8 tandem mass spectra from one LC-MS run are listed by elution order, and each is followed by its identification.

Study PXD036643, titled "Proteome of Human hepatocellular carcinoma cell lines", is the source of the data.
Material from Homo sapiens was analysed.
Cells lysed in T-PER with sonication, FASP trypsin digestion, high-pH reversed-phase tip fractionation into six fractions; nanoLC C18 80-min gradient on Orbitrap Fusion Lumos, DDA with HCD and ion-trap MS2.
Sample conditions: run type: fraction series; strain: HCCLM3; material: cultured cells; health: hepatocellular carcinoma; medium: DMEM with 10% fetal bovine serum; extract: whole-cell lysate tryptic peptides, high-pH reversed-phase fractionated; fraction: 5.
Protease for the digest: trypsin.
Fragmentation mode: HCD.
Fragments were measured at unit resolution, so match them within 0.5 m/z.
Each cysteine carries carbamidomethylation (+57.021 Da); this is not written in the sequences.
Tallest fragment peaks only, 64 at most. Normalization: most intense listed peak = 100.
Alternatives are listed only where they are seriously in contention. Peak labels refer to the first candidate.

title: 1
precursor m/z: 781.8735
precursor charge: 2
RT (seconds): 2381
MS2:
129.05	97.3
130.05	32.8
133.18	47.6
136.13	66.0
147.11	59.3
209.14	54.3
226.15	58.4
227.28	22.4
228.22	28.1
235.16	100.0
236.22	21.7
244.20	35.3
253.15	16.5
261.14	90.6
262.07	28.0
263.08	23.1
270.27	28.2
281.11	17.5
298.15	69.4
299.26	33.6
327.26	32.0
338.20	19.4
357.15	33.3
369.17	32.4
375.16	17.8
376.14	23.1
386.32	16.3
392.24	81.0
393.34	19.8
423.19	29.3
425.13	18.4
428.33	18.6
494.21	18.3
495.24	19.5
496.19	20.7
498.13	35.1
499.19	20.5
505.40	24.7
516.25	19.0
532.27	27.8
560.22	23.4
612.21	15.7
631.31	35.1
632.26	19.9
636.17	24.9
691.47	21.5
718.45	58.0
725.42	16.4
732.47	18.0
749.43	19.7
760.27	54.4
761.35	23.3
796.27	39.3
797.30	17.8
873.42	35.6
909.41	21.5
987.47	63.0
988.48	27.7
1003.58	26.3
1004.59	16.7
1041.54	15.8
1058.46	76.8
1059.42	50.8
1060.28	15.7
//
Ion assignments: 147.11 = y1 +K; 261.14 = y2 +N; 392.24 = y3 +M; 505.40 = y4 +I; 1003.58 = y9; 423.19 = b3 +YVC; 560.22 = b4 +H; 631.31 = b5 +A; 760.27 = b6 +E; 873.42 = b7 +L; 987.47 = b8 +N; 1058.46 = b9 +A; 129.05 = y1-H2O; 375.16 = y3-NH3; 1041.54 = b9-NH3; 235.16 = a2; 532.27 = a4; 393.34 = y3 isotope; 761.35 = b6 isotope; 988.48 = b8 isotope; 1004.59 = y9 isotope; 1059.42 = b9 isotope
ID: YVCHAELNAIMNK
Conf.: 0.99
Modifications: only the fixed ones
Calculated monoisotopic mass: 1561.7381 Da

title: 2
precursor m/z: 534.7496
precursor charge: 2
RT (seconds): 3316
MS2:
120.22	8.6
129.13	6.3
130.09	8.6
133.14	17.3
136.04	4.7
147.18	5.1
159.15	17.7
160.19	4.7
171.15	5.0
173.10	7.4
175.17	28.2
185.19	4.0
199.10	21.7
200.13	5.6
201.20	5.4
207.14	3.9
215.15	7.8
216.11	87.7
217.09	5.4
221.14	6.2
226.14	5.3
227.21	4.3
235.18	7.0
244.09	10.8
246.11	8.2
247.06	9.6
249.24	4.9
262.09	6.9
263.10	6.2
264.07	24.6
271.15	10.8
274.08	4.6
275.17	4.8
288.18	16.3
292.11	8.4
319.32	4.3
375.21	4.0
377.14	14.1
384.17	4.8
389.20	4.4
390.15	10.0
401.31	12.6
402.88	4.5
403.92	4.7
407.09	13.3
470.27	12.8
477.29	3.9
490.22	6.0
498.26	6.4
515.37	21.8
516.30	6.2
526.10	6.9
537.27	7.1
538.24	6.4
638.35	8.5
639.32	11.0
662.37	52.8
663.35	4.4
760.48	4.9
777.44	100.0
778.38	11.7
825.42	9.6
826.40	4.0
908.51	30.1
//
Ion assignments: 175.17 = y1 +R; 288.18 = y2 +I; 401.31 = y3 +I; 515.37 = y4 +N; 662.37 = y5 +F; 777.44 = y6 +D; 908.51 = y7 +M; 292.11 = b2 +CM; 407.09 = b3 +D; 271.15 = y2-NH3; 498.26 = y4-NH3; 760.48 = y6-NH3; 274.08 = b2-H2O; 133.14 = a1; 264.07 = a2; 120.22 = Imm-F; 516.30 = y4 isotope; 663.35 = y5 isotope; 778.38 = y6 isotope
ID: CMDFNIIR
Conf.: 0.99
Modifications: only the fixed ones
Calculated monoisotopic mass: 1067.4892 Da

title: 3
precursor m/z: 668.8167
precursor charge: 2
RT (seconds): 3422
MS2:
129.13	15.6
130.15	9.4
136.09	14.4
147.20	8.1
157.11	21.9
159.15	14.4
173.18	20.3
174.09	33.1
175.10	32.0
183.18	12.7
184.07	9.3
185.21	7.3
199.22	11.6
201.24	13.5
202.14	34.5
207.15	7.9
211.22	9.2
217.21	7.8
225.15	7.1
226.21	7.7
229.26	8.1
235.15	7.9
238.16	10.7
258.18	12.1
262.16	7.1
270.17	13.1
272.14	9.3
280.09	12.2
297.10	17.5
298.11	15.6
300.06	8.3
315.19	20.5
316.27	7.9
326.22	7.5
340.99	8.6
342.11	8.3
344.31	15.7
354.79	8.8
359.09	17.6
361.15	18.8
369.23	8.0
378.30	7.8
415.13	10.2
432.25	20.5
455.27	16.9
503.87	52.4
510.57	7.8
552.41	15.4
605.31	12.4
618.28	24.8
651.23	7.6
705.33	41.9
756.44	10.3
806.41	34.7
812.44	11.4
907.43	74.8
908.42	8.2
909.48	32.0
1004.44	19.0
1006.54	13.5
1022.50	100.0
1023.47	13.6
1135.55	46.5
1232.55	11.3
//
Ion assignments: 361.15 = y2 +WR; 432.25 = y3 +A; 618.28 = y4 +W; 705.33 = y5 +S; 806.41 = y6 +T; 907.43 = y7 +T; 1022.50 = y8 +D; 1135.55 = y9 +L; 202.14 = b2 +NS; 315.19 = b3 +L; 157.11 = y1-H2O; 415.13 = y3-NH3; 1004.44 = y8-H2O; 297.10 = b3-H2O; 174.09 = a2; 159.15 = Imm-W; 908.42 = y7 isotope; 1023.47 = y8 isotope
ID: NSLDTTSWAWR
Conf.: 0.99
Modifications: none
Calculated monoisotopic mass: 1335.6208 Da

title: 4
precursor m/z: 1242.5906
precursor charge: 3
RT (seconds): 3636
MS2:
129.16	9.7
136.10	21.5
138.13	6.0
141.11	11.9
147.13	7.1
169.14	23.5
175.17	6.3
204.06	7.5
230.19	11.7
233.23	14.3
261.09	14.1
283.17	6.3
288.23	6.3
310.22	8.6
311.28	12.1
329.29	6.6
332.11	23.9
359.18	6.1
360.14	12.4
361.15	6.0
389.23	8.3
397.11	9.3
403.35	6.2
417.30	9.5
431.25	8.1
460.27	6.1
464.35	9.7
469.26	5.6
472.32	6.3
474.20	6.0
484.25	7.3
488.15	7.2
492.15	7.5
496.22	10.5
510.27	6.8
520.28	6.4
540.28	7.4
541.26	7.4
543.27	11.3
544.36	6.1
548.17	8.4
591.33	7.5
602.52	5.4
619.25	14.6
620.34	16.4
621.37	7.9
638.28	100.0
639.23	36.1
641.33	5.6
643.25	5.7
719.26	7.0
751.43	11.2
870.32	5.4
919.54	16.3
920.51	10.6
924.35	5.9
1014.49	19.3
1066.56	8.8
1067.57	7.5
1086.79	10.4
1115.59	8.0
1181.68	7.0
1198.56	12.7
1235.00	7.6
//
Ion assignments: 147.13 = y1 +K; 310.22 = y2 +Y; 397.11 = y3 +S; 484.25 = y4 +S; 638.28 = y6 +PG; 751.43 = y7 +L; 919.54 = y9 +PA; 1066.56 = y10 +F; 1181.68 = y11 +D; 169.14 = b2 +AP; 332.11 = b3 +Y; 431.25 = b4 +V; 488.15 = b5 +G; 619.25 = b6 +M; 474.20 = b9++ +VTK; 1115.59 = b11 +PA; 129.16 = y1-H2O; 620.34 = y6-H2O; 141.11 = a2; 136.10 = Imm-Y; 621.37 = y6-H2O isotope; 639.23 = y6 isotope; 920.51 = y9 isotope; 1067.57 = y10 isotope
ID: APYVGMVTKPANEQSQDFSIHNEDFPALPGSSYK with an M+1 precursor
Conf.: 0.98
Modifications: none
Calculated monoisotopic mass: 3723.7515 Da

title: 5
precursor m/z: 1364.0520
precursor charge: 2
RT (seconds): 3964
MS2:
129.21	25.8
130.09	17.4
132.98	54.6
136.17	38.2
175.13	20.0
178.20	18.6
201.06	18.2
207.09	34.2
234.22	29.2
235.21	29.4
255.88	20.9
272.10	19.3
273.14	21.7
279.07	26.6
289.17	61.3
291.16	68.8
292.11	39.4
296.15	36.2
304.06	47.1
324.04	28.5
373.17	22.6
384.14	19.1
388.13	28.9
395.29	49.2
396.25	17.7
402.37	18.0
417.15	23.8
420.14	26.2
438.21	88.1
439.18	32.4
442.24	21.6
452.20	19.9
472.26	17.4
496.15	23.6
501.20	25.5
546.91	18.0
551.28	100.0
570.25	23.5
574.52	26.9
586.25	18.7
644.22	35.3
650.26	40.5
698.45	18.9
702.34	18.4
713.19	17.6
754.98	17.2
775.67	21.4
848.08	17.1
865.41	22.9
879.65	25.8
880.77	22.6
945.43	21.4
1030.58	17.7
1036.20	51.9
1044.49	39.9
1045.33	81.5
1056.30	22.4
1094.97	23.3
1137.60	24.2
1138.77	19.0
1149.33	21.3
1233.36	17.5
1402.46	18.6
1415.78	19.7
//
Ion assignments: 234.22 = y2 +SK; 291.16 = y3 +G; 438.21 = y4 +F; 551.28 = y5 +I; 650.26 = y6 +V; 1137.60 = y10; 1415.78 = y12 +YD; 235.21 = b2 +AY; 395.29 = b3 +C; 1149.33 = b9; 129.21 = y1-H2O; 273.14 = y3-H2O; 420.14 = y4-H2O; 713.19 = b6-NH3; 207.09 = a2; 702.34 = a6; 136.17 = Imm-Y; 396.25 = b3 isotope; 439.18 = y4 isotope; 1138.77 = y10 isotope
ID: AYCYN[Deamidated]GMCQYYDAQCQVIFGSK
Conf.: 0.90
Modifications: deamidation on N5
Calculated monoisotopic mass: 2726.0910 Da

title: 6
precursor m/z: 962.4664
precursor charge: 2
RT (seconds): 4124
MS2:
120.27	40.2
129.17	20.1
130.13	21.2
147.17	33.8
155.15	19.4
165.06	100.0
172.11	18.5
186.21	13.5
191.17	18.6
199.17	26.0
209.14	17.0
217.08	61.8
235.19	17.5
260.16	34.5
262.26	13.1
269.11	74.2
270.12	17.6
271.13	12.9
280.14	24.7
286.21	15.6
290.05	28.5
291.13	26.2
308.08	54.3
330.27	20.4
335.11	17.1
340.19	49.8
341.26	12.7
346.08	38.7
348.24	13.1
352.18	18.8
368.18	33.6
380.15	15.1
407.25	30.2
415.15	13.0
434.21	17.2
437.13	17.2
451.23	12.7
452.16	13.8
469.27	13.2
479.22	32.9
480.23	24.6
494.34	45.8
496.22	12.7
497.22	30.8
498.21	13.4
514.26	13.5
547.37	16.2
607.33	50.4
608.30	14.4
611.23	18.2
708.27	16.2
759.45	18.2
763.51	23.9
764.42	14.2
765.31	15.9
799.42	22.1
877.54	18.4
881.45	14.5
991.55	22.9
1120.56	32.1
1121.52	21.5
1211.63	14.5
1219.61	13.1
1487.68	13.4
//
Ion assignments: 147.17 = y1 +K; 260.16 = y2 +I; 407.25 = y3 +F; 494.34 = y4 +S; 607.33 = y5 +L; 763.51 = y7 +GV; 877.54 = y8 +N; 991.55 = y9 +N; 496.22 = y9++; 1120.56 = y10 +E; 1219.61 = y11 +V; 1487.68 = y14 +PGN; 308.08 = b2 +FC; 437.13 = b3 +E; 129.17 = y1-H2O; 130.13 = y1-NH3; 290.05 = b2-H2O; 280.14 = a2; 608.30 = y5 isotope; 764.42 = y7 isotope; 1121.52 = y10 isotope
ID: FCEPGNVENNGVLSFIK
Conf.: 0.99
Modifications: only the fixed ones
Calculated monoisotopic mass: 1922.9196 Da

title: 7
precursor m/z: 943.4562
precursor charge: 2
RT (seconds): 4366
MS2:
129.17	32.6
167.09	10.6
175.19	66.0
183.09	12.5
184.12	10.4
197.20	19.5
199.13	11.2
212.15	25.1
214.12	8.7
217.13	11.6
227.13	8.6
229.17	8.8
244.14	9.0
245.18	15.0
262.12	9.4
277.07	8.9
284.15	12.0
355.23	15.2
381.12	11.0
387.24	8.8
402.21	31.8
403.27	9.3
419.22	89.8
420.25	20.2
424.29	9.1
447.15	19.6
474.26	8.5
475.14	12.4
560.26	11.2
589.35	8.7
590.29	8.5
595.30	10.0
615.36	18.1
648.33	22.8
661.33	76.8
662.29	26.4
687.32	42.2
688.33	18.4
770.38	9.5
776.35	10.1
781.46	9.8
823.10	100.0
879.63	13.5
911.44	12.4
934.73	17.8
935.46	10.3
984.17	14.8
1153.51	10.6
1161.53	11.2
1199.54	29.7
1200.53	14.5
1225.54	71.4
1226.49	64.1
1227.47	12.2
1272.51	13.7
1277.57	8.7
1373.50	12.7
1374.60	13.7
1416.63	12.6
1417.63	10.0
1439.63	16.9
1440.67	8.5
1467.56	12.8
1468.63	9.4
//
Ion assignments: 175.19 = y1 +R; 419.22 = y3 +PF; 661.33 = y5 +LE; 776.35 = y6 +D; 1199.54 = y9 +FFE; 823.10 = y13++; 879.63 = y14++ +I; 687.32 = b6; 1225.54 = b10; 1467.56 = b12 +LE; 402.21 = y3-NH3; 1416.63 = y11-NH3; 214.12 = a2; 1439.63 = a12; 934.73 = precursor-H2O++; 403.27 = y3-NH3 isotope; 420.25 = y3 isotope; 662.29 = y5 isotope; 688.33 = b6 isotope; 1200.53 = y9 isotope; 1226.49 = b10 isotope; 1417.63 = y11-NH3 isotope; 1468.63 = b12 isotope
ID: KIPNPDFFEDLEPFR and a sodium ion in place of a proton (+21.982 Da), position not fixed by the fragments
Conf.: 0.90

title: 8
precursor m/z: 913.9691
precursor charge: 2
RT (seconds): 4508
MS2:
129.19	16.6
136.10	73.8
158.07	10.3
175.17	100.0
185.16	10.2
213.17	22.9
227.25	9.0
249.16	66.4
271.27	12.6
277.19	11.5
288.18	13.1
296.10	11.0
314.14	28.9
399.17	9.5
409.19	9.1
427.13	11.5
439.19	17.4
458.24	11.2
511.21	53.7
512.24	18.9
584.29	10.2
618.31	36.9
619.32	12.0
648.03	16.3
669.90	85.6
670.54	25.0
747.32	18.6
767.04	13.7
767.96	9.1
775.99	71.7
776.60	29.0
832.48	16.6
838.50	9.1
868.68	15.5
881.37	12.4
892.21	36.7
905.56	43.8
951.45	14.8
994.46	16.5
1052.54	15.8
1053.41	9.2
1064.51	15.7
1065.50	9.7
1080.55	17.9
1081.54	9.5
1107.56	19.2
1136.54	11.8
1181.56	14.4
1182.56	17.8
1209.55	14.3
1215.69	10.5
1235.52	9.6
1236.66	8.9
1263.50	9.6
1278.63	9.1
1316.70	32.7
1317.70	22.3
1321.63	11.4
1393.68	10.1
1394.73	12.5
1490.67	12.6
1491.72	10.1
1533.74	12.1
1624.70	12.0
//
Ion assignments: 175.17 = y1 +R; 288.18 = y2 +L; 458.24 = y4 +GL; 618.31 = y5 +C; 747.32 = y6 +E; 439.19 = y7++ +E; 1215.69 = y10 +LLL; 1316.70 = y11 +T; 775.99 = y13++ +PD[Cation:Na]; 832.48 = y14++ +L; 277.19 = b2 +YL; 511.21 = b4 +PD[Cation:Na]; 838.50 = b7 +TLL; 951.45 = b8 +L; 1080.55 = b9 +E; 1209.55 = b10 +E; 158.07 = y1-NH3; 1533.74 = y13-NH3; 767.04 = y13-H2O++; 249.16 = a2; 584.29 = a5; 1052.54 = a9; 1181.56 = a10; 512.24 = b4 isotope; 619.32 = y5 isotope; 1081.54 = b9 isotope; 1317.70 = y11 isotope
ID: YLPDTLLLEECGLLR plus a sodium ion in place of a proton (+21.982 Da), site not determined
Conf.: 0.90